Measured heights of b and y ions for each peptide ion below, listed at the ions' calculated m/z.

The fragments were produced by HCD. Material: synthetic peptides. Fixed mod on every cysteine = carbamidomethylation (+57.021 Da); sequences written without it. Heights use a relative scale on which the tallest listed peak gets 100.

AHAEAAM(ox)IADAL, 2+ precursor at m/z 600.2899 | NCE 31
132.10 = 20% (y1); 203.14 = 28% (y2); 209.10 = 10% (b2); 280.14 = 5% (b3); 318.17 = 4% (y3); 349.65 = 72% (b7++);
406.19 = 29% (b8++); 409.18 = 5% (b4); 441.71 = 16% (b9++); 480.22 = 8% (b5); 499.22 = 16% (b10++); 551.26 = 28% (b6);
698.29 = 100% (b7); 811.38 = 29% (b8); 882.41 = 13% (b9); 997.44 = 25% (b10); 1068.48 = 9% (b11)

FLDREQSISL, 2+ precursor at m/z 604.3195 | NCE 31
132.10 = 34% (y1); 219.13 = 96% (y2); 261.16 = 7% (b2); 395.20 = 3% (b6++); 438.71 = 11% (b7++); 532.29 = 3% (b4);
538.77 = 10% (b9++); 661.33 = 7% (b5); 789.39 = 25% (b6); 876.42 = 100% (b7); 947.48 = 22% (y8); 989.51 = 69% (b8);
1060.56 = 5% (y9); 1076.54 = 16% (b9)

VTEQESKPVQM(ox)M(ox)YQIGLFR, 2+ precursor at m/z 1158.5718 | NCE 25
175.12 = 2% (y1); 322.19 = 1% (y2); 458.22 = 2% (b4); 492.29 = 3% (y4); 587.27 = 4% (b5); 605.38 = 1% (y5);
674.30 = 2% (b6); 802.39 = 5% (b7); 821.93 = 2% (y13++); 865.44 = 3% (y14++); 929.96 = 1% (y15++); 993.99 = 2% (y16++);
998.52 = 2% (b9); 1126.57 = 100% (b10); 1318.63 = 1% (y10); 1514.75 = 15% (y12); 1729.88 = 1% (y14)

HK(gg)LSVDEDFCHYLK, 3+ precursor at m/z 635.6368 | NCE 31
147.11 = 100% (y1); 260.20 = 28% (y2); 280.66 = 9% (y4++); 380.20 = 44% (b2); 397.71 = 19% (b6++); 423.26 = 29% (y3);
434.21 = 37% (y6++); 491.73 = 31% (y7++); 493.29 = 21% (b3); 519.75 = 14% (b8++); 556.25 = 23% (y8++); 560.32 = 40% (y4);
580.32 = 18% (b4); 593.28 = 9% (b9++); 613.76 = 20% (y9++); 679.39 = 29% (b5); 720.35 = 58% (y5); 741.83 = 57% (b11++);
763.35 = 16% (y12++); 794.42 = 44% (b6); 823.36 = 32% (b12++); 867.42 = 45% (y6); 879.90 = 24% (b13++); 884.42 = 16% (y13++);
923.46 = 14% (b7); 982.45 = 56% (y7); 1038.49 = 36% (b8); 1111.49 = 28% (y8); 1185.55 = 10% (b9); 1226.51 = 24% (y9)

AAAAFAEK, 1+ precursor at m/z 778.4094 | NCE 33
143.08 = 18% (b2); 147.11 = 33% (y1); 214.12 = 99% (b3); 276.16 = 35% (y2); 285.16 = 100% (b4); 347.19 = 89% (y3);
432.22 = 71% (b5); 494.26 = 78% (y4); 503.26 = 29% (b6); 565.30 = 41% (y5); 632.30 = 8% (b7); 636.34 = 25% (y6);
707.37 = 8% (y7)

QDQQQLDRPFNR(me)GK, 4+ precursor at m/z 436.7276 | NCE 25
244.09 = 10% (b2); 335.19 = 10% (y8+++); 366.71 = 5% (y6++); 372.15 = 10% (b3); 372.88 = 23% (y9+++); 415.57 = 5% (y10+++);
444.76 = 21% (y7++); 458.25 = 2% (y11+++); 500.21 = 6% (b4); 500.94 = 2% (y12+++); 502.28 = 92% (y8++); 533.27 = 3% (b13+++);
539.28 = 4% (y13+++); 558.82 = 100% (y9++); 622.85 = 47% (y10++); 628.27 = 2% (b5); 686.88 = 8% (y11++); 732.42 = 5% (y6)

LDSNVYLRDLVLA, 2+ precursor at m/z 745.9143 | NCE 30
203.14 = 86% (y2); 229.12 = 41% (b2); 302.21 = 7% (y3); 316.15 = 11% (b3); 430.19 = 12% (b4); 529.26 = 12% (b5);
538.77 = 31% (b9++); 595.31 = 15% (b10++); 644.85 = 6% (b11++); 686.42 = 15% (y6); 701.39 = 4% (b12++); 799.50 = 18% (y7);
961.51 = 14% (b8); 962.57 = 67% (y8); 1061.64 = 20% (y9); 1076.54 = 33% (b9); 1189.62 = 50% (b10); 1262.71 = 12% (y11);
1288.69 = 100% (b11)

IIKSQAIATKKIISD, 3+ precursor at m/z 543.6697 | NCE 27
134.04 = 3% (y1); 221.08 = 10% (y2); 227.18 = 13% (b2); 321.20 = 3% (b6++); 334.16 = 1% (y3); 377.74 = 2% (b7++);
402.74 = 3% (y7++); 413.26 = 1% (b8++); 438.26 = 4% (y8++); 494.81 = 2% (y9++); 527.83 = 1% (b10++); 530.32 = 1% (y10++);
575.34 = 2% (y5); 591.88 = 10% (b11++); 594.35 = 2% (y11++); 637.87 = 26% (y12++); 641.40 = 10% (b6); 648.42 = 4% (b12++);
701.92 = 100% (y13++); 703.43 = 2% (y6); 704.97 = 9% (b13++); 754.48 = 2% (b7); 758.46 = 17% (y14++); 804.48 = 5% (y7);
875.52 = 7% (y8)

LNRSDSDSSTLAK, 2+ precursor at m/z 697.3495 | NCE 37
147.11 = 79% (y1); 218.15 = 100% (y2); 228.13 = 7% (b2); 331.23 = 29% (y3); 384.24 = 14% (b3); 394.68 = 18% (b7++);
432.28 = 7% (y4); 438.20 = 20% (b8++); 471.27 = 3% (b4); 481.71 = 3% (b9++); 519.31 = 5% (y5); 583.79 = 2% (y11++);
586.29 = 36% (b5); 606.35 = 14% (y6); 640.81 = 2% (y12++); 673.33 = 10% (b6); 721.37 = 3% (y7); 788.35 = 88% (b7);
808.40 = 5% (y8); 875.39 = 28% (b8); 923.43 = 4% (y9); 962.42 = 34% (b9); 1010.46 = 7% (y10); 1063.47 = 93% (b10);
1176.55 = 32% (b11); 1247.59 = 26% (b12)

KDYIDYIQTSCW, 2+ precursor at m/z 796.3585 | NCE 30
205.10 = 42% (y1); 244.13 = 19% (b2); 365.13 = 100% (y2); 407.19 = 10% (b3); 452.16 = 16% (y3); 456.23 = 10% (b7++);
520.28 = 42% (b4); 553.21 = 17% (y4); 635.30 = 27% (b5); 681.27 = 20% (y5); 794.35 = 7% (y6); 798.37 = 41% (b6);
911.45 = 47% (b7); 1039.51 = 34% (b8); 1140.56 = 8% (b9); 1227.59 = 12% (b10)

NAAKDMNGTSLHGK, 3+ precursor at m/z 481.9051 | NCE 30
147.11 = 25% (y1); 186.09 = 44% (b2); 204.13 = 47% (y2); 257.12 = 15% (b3); 271.16 = 7% (y5++); 321.68 = 11% (y6++);
341.19 = 65% (y3); 350.19 = 15% (y7++); 407.21 = 12% (y8++); 454.28 = 17% (y4); 472.73 = 12% (y9++); 500.25 = 10% (b5);
530.25 = 20% (y10++); 541.31 = 84% (y5); 594.30 = 39% (y11++); 629.81 = 100% (y12++); 631.29 = 17% (b6); 642.36 = 43% (y6);
665.33 = 54% (y13++); 699.38 = 63% (y7); 802.35 = 3% (b8); 813.42 = 29% (y8); 944.46 = 16% (y9); 1059.49 = 31% (y10)

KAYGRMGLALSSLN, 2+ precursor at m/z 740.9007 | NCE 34
133.06 = 100% (y1); 200.14 = 25% (b2); 246.14 = 55% (y2); 333.18 = 9% (y3); 363.20 = 11% (b3); 420.21 = 11% (y4);
439.24 = 16% (b8++); 474.76 = 50% (b9++); 531.30 = 64% (b10++); 574.82 = 41% (b11++); 576.33 = 12% (b5); 604.33 = 20% (y6);
618.33 = 55% (b12++); 674.87 = 20% (b13++); 707.37 = 12% (b6); 764.39 = 7% (b7); 877.47 = 29% (b8); 948.51 = 77% (b9);
1061.59 = 52% (b10); 1118.60 = 14% (y11); 1148.62 = 23% (b11); 1235.66 = 30% (b12); 1281.66 = 20% (y12); 1348.74 = 5% (b13);
1352.70 = 27% (y13)